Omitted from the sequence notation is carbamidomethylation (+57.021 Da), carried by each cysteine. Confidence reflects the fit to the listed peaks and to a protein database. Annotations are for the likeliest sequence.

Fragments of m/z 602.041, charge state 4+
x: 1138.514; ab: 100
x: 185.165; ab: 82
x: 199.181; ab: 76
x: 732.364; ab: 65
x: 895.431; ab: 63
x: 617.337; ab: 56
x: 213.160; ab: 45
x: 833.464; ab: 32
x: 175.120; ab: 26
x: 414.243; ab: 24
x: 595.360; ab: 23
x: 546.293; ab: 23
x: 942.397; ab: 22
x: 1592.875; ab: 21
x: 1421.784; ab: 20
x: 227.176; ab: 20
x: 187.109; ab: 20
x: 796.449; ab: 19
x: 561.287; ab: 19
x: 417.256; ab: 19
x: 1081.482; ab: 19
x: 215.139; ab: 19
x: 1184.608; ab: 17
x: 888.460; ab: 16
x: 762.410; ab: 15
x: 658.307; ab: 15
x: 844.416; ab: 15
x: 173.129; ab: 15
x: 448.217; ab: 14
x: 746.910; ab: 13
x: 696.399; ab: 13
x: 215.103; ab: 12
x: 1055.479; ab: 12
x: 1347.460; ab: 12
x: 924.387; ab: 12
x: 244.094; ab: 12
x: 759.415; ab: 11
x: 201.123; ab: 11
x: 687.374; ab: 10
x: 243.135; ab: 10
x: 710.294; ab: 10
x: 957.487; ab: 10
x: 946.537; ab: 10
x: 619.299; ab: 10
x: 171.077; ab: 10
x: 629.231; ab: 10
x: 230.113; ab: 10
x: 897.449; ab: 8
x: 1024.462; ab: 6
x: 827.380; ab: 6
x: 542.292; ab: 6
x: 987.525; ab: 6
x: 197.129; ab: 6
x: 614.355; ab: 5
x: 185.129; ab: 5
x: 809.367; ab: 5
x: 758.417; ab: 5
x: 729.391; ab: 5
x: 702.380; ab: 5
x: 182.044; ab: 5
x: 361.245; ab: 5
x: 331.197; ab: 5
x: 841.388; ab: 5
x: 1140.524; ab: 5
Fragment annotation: y(1) +R (175.120) | y(3) +KN (417.256) | y(4) +E (546.293) | y(5) +A (617.337) | y(6) +D (732.364) | y(7) +Y (895.431) | y(7)^2+ (448.217) | y(8) +E (1024.462) | y(9) +G (1081.482) | y(10) +G (1138.514) | y(11)^2+ +V (619.299) | b(2) +LL (227.176) | a(2) (199.181) | internal-TV-CO (173.129) | internal-VD-CO (187.109) | internal-TV (201.123) | internal-VD (215.103) | internal-LE-CO (215.139) | internal-LE (243.135) | internal-GGE (244.094)
Best candidate: LLETCHTVVDVGGEYDAEKNR
Confidence in the match: high
Other contenders: none close
Modifications: only the fixed ones | Calculated monoisotopic mass: 2404.1329 Da | Explained intensity: 49% | Backbone bonds with an ion: 11 of 20 | Precursor neutral mass: 2404.135 Da

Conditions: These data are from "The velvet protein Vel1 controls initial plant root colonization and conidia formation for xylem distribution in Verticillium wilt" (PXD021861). Organism(s): Verticillium dahliae JR2. Mycelium grown 72 h in potato dextrose medium; lysate GFP-Trap pull-down, glycine elution, chloroform-methanol precipitation, RapiGest, trypsin digestion, StageTip cleanup; nanoLC on PepMap C18 50 cm column, Q Exactive HF, HCD, label-free quantification. Sample details: strain: JR2; material: mycelium; medium: potato dextrose medium; time: 72 h growth; extract: GFP-Trap affinity pull-down. Proteins were subjected to digestion with trypsin. Instrument: Q Exactive HF. The peak lists were processed by MaxQuant, which moves fragments of known charge to their 1+ m/z.